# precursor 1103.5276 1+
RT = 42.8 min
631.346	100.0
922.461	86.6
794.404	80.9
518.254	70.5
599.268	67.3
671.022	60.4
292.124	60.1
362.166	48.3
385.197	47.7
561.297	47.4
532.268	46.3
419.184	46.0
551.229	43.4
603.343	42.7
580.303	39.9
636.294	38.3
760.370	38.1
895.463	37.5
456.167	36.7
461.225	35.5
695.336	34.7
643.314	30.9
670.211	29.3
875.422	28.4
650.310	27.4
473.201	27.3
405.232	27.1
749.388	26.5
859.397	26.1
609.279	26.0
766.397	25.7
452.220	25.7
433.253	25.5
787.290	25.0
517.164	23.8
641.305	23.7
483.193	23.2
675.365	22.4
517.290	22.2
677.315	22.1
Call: FVDVGLYQY (prob. 99%)
Molecular formula: C54H74N10O15; Calculated mass: 1102.5335 Da; Precursor error: -12.0 ppm; Matched intensity: 37%; Precursor neutral mass: 1102.520 Da; Order taken from the database: F1-D3
Peak labels: y(2)-H2O (292.124), b(3) (362.166), b(4) (461.225), y(3) (473.201), b(5) (518.254), a(6) (603.343), b(6) (631.346), y(5) (643.314), b(7) (794.404), b(8) (922.461)

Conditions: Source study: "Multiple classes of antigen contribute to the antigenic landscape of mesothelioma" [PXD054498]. Sample: Homo sapiens. Experimental condition: material: pleural effusion cells; clinical group: epithelioid malignant pleural mesothelioma; extract: HLA class I peptides (W6/32 immunoprecipitation). The peptides were analyzed without enzymatic digestion. Run on Bruker Daltonics timsTOF series.